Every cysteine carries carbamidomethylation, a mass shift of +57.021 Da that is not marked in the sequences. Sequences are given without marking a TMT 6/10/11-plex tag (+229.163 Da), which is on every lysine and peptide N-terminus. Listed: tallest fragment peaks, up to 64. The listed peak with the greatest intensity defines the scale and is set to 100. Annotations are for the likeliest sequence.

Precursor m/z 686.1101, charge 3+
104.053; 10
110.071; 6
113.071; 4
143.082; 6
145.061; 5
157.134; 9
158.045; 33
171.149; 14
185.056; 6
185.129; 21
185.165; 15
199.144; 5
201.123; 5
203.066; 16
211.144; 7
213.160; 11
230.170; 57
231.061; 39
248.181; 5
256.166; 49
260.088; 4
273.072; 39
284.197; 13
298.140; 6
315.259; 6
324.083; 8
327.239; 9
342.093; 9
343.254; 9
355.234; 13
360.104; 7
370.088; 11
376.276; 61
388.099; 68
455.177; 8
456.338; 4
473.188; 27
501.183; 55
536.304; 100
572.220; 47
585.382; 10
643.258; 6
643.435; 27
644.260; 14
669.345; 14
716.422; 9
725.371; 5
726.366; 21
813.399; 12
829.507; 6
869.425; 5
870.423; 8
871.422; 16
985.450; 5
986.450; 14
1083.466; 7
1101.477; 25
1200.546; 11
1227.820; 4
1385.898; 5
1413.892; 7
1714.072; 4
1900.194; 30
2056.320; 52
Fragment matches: y1 (376.276), y4 (643.435), y7 (1227.820), y11 (1714.072), b1 (343.254), b2 (456.338), b3 (585.382), b4 (716.422), b5 (829.507), b8 (1413.892), a1 (315.259), a8 (1385.898), p (2056.320), Imm-M (104.053), tag ion (230.170)
Assignment: LLEMILNKPGLK
Chance of being right: 90%
Also possible: none
Modified residues: only the fixed ones
Elemental formula: C87[13C]12H173N18[15N]3O22S
Bond coverage: 7 of 11

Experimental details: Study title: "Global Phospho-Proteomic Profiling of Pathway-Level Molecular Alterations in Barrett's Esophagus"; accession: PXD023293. The biological material was derived from Homo sapiens. Conditions of this sample: material: esophageal biopsy; multiplexed: Barrett's esophagus, paired adjacent normal and non-Barrett's control biopsies. Enzymatic digestion was performed using trypsin. Run on Q Exactive HF-X. Note that fragments of known charge are reported as if singly charged.